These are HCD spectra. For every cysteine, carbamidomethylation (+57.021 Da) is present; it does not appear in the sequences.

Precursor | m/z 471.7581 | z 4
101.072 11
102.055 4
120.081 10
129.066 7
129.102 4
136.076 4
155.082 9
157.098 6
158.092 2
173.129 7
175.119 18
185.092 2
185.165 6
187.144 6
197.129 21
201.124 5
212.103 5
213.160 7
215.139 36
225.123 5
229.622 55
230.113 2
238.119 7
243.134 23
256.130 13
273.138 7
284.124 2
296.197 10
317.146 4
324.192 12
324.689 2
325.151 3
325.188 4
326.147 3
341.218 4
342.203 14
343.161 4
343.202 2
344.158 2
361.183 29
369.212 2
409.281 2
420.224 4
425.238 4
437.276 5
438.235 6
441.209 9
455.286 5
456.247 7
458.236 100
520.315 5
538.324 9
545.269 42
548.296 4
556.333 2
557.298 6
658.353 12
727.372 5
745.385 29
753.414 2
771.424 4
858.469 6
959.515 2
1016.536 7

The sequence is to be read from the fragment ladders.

Precursor at m/z 471.7581 and 4+, hence neutral mass 1883.003 Da.

The y ladder begins at 19.018 (water plus a proton) and is read from the C-terminus:
y1 175.119: +156.101 = R
y(n) 361.183: +186.064 = a gap, perhaps W, or A + D, or E + G
y(n) 458.236: +97.053 = P
y(n) 545.269: +87.033 = S
y(n) 658.353: +113.084 = L/I
y(n) 745.385: +87.032 = S
y(n) 858.469: +113.084 = L/I
y(n) 959.515: +101.046 = T
y(n) 1016.536: +57.021 = G
From the last y ion up to MH+: 867.47 = an unassigned stretch

b ladder from the N-terminus, baseline proton = 1.007:
b2 243.134: +242.127 = a gap, perhaps E + L/I, or K + N
b3 342.203: +99.069 = V
b4 455.286: +113.083 = L/I
b5 556.333: +101.047 = T
b7 771.424: +215.091 = a gap, perhaps N + T, or Q + S

From b 771.424, y 1016.536 and the neutral mass: 97.06 = P

Combined: [242.127]VLT[215.091]PGTLSLSP[186.064]R. These steps give only the mass of each gap. L is written for L/I.

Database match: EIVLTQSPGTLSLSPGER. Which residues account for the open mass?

242.127 Da is EI, whose residues add up to 242.127.
215.091 Da is QS, whose residues add up to 215.091.
186.064 Da is GE, whose residues add up to 186.064.
Whole peptide: calculated 1883.000 Da, measured 1883.003.

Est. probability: 0.99
Identified fragments:
immonium Q 101.072
a1+ 102.055
int PG 155.082
int SP-CO 157.098
y1-NH3+ 158.092
int LS-CO 173.129
y1+ 175.119
int SP 185.092
int IV-CO 185.165
int LS 201.124
int TQ-H2O 212.103
int IV 213.160
a2+ 215.139
b2-H2O+ 225.123
y4++ 229.622
int TQ 230.113
int PGT-H2O 238.119
b2+ 243.134
int PGT 256.130
y5++ 273.138
int PGE 284.124
int TQS 317.146
b3-H2O+ 324.192
b3+ 342.203
int SPGT 343.161
y3-NH3+ 344.158
y3+ 361.183
int PGTL 369.212
b4-H2O+ 437.276
y4-NH3+ 441.209
b4+ 455.286
int PGTLS 456.247
y4+ 458.236
b5-H2O+ 538.324
y5+ 545.269
y11-H2O++ 548.296
b5+ 556.333
y11++ 557.298
y6+ 658.353
y7-H2O+ 727.372
y7+ 745.385
b7-H2O+ 753.414
b7+ 771.424
y8+ 858.469
y9+ 959.515
y10+ 1016.536